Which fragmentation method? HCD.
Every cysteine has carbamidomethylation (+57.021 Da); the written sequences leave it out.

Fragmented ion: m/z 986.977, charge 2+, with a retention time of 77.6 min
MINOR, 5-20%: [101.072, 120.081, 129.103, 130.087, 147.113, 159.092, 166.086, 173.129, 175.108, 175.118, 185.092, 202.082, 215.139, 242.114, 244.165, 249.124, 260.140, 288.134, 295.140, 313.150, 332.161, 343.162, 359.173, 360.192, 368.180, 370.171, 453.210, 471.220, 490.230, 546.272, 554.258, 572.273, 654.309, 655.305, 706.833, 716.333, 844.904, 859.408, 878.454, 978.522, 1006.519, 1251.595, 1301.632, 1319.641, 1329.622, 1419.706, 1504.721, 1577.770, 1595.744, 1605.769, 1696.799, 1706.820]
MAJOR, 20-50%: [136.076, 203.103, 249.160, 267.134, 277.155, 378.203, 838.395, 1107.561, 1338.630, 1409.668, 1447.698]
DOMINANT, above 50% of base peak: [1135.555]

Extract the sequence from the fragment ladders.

The precursor appears at m/z 986.977 with charge 2+; its neutral mass is 1971.939 Da.

y-ion ladder, read starting at the C-terminus, from H2O plus a proton (19.018):
y1 166.086: +147.068 = F
y2 267.134: +101.048 = T
y3 368.180: +101.046 = T
y? 654.309: +286.129 = an unresolved gap
y? 838.395: +184.086 = a gap consistent with P + S
y? 1251.595: +413.200 = an unresolved gap
y? 1338.630: +87.035 = S
y? 1409.668: +71.038 = A
y? 1595.744: +186.076 = W
y? 1696.799: +101.055 = T
From the last y ion to the intact peptide (MH+): 276.15 = a gap consistent with L/I + Y

In the b series, reading runs from the N-terminus and begins at a proton (1.007):
b2 277.155: +276.148 = a gap consistent with L/I + Y
b3 378.203: +101.048 = T
b? 878.454: +500.251 = an unresolved gap
b? 1006.519: +128.065 = Q
b? 1135.555: +129.036 = E
b? 1319.641: +184.086 = a gap consistent with P + S
b? 1447.698: +128.057 = Q
b? 1504.721: +57.023 = G
b? 1605.769: +101.048 = T
b? 1706.820: +101.051 = T
Whole peptide (MH+, less water) minus the last b ion: 248.12 = a gap consistent with F + T

The complement of y 1251.595 lies 156.10 from b 878.454: R

Reading, N- to C-terminus: <276.148>TWASRQE<184.086>QGTTTF (unresolved stretches are given as masses).

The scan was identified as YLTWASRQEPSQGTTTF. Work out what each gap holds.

276.148 Da is YL, whose residues add up to 276.147.
184.086 Da is PS, whose residues add up to 184.085.
The peptide's calculated mass is 1971.933 Da.

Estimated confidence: very high
Ions assigned:
imm(Q)	101.072
imm(F)	120.081
imm(Y)	136.076
imm(W)	159.092
y1	166.086
TT-CO internal	175.108
PS internal	185.092
TT internal	203.103
LT internal	215.139
y2-H2O	249.124
a2	249.160
TW-CO internal	260.140
y2	267.134
b2	277.155
TW internal	288.134
PSQ-H2O internal	295.140
PSQ internal	313.150
TWA internal	359.173
b3-H2O	360.192
y3	368.180
PSQG internal	370.171
b3	378.203
PSQGT internal	471.220
b4-H2O	546.272
y6	654.309
y8	838.395
b15-H2O^2+	844.904
b7	878.454
a8	978.522
b8	1006.519
a9	1107.561
b9	1135.555
y11	1251.595
b11-H2O	1301.632
b11	1319.641
y12	1338.630
y13	1409.668
a12	1419.706
b12	1447.698
b13	1504.721
a14	1577.770
y14	1595.744
b14	1605.769
y15	1696.799
b15	1706.820